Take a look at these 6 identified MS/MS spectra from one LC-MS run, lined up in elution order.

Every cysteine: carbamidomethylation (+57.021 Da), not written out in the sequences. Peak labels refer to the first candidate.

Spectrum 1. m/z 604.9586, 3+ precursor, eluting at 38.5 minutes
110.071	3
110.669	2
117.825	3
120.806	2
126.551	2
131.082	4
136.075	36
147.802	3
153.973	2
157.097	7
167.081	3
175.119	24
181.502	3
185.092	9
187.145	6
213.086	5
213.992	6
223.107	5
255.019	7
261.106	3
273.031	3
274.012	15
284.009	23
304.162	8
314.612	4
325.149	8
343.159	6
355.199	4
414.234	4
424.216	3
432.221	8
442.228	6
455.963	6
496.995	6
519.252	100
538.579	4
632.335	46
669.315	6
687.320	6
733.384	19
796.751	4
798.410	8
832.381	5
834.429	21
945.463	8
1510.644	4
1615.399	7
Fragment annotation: 175.119 y1 | 304.162 y2 | 432.221 y3 | 519.252 y4 | 632.335 y5 | 733.384 y6 | 834.429 y7 | 185.092 b2 | 343.159 b4 | 442.228 b5 | 945.463 y8-H2O | 167.081 b2-H2O | 325.149 b4-H2O | 424.216 b5-H2O | 669.315 b8-H2O | 832.381 b9-H2O | 157.097 a2 | 414.234 a5 | 355.199 internal-PSAV | 136.075 imm(Y)
Candidates:
1. SPSAVSASYETTLSQER 99%

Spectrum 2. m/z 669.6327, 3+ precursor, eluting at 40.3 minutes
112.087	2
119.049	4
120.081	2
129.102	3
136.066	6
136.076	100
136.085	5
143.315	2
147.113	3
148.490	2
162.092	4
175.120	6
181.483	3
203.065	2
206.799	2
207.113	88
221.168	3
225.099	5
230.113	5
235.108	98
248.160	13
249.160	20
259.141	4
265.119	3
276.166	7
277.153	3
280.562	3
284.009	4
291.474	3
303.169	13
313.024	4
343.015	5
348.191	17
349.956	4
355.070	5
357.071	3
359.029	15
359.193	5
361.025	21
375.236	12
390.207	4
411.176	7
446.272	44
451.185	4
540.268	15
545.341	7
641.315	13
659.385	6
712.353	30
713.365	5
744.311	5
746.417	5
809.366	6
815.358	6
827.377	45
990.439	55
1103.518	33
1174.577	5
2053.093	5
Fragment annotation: 175.120 y1 | 276.166 y2 | 375.236 y3 | 446.272 y4 | 545.341 y5 | 659.385 y6 | 746.417 y7 | 225.099 b2 | 411.176 b3 | 744.311 b6 | 259.141 y2-NH3 | 112.087 imm(R-NH3) | 120.081 imm(F)
Candidates:
1. SHWEGFASDDESNVAVTR 90%

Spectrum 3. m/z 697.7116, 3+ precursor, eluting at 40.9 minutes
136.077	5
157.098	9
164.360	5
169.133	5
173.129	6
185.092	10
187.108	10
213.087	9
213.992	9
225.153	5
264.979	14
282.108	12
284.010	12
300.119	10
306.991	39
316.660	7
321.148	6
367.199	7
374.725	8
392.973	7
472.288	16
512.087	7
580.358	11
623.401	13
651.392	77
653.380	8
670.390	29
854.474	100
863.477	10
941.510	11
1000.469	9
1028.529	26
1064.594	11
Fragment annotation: 472.288 y4 | 670.390 y6 | 854.474 y8 | 941.510 y9 | 1028.529 y10 | 580.358 b6 | 651.392 b7 | 374.725 b8²⁺ | 863.477 b9 | 623.401 a7 | 157.098 internal-SP-CO | 185.092 internal-SP | 213.087 internal-PD | 282.108 internal-PDS-H2O | 300.119 internal-PDS
Candidates:
1. GARVPVAPDSLSSPSPTPLSR 90%

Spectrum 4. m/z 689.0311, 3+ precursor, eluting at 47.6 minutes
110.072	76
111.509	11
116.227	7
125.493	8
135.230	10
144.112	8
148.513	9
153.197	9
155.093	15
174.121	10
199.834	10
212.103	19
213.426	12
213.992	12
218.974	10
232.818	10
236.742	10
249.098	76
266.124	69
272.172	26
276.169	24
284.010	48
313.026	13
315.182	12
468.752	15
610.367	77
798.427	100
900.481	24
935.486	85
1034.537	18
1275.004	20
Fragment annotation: 272.172 y2 | 610.367 y5 | 798.427 y7 | 935.486 y8 | 900.481 y16²⁺ | 266.124 b2 | 249.098 b2-NH3 | 212.103 internal-PN | 110.072 imm(H)
Candidates:
1. HQPNVNDLLVHGMPLQPR 90%

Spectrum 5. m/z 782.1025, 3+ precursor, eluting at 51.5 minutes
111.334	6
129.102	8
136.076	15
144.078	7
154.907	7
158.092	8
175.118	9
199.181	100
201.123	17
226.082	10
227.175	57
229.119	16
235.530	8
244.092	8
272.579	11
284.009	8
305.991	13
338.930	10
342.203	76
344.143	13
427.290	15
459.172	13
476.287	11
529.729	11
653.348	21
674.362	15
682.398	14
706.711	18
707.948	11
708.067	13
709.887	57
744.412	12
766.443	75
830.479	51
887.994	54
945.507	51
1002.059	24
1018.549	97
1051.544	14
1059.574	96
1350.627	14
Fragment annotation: 175.118 y1 | 476.287 y4 | 1018.549 y10 | 653.348 y12²⁺ | 709.887 y13²⁺ | 766.443 y14²⁺ | 830.479 y15²⁺ | 887.994 y16²⁺ | 945.507 y17²⁺ | 1002.059 y18²⁺ | 1059.574 y19²⁺ | 706.711 y19³⁺ | 227.175 b2 | 342.203 b3 | 158.092 y1-NH3 | 199.181 a2 | 201.123 internal-LS | 229.119 internal-LD | 344.143 internal-DLD | 459.172 internal-DLDD
Candidates:
1. LLDLDDKLLMRPGSSTILSTR 99%

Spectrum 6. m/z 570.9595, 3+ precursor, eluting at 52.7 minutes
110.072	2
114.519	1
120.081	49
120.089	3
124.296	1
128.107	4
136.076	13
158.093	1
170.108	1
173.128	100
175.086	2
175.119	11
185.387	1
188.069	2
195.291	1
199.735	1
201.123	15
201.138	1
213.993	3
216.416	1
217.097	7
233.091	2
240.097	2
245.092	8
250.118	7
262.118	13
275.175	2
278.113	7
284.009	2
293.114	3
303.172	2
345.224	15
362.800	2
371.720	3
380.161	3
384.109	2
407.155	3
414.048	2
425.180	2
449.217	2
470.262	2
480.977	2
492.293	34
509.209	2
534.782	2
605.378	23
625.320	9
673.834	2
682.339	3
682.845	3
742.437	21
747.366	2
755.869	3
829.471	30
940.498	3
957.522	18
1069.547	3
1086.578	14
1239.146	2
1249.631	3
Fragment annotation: 175.119 y1 | 345.224 y3 | 492.293 y4 | 605.378 y5 | 742.437 y6 | 371.720 y6²⁺ | 829.471 y7 | 957.522 y8 | 1086.578 y9 | 1249.631 y10 | 625.320 y10²⁺ | 682.339 y11²⁺ | 755.869 y12²⁺ | 201.123 b2 | 158.093 y1-NH3 | 940.498 y8-NH3 | 470.262 y8-H2O²⁺ | 1069.547 y9-NH3 | 534.782 y9-H2O²⁺ | 673.834 y11-NH3²⁺ | 747.366 y12-NH3²⁺ | 173.128 a2 | 250.118 internal-NY-CO | 262.118 internal-FN | 278.113 internal-NY | 293.114 internal-YE | 407.155 internal-NYE | 425.180 internal-FNY | 110.072 imm(H) | 120.081 imm(F) | 136.076 imm(Y) | 682.845 y11²⁺ M+1
Candidates:
1. SLFNYEQSHIFGLR 99%

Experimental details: The sample under study is from Homo sapiens. Peptides were generated by digestion with trypsin. The spectra were recorded with HCD fragmentation.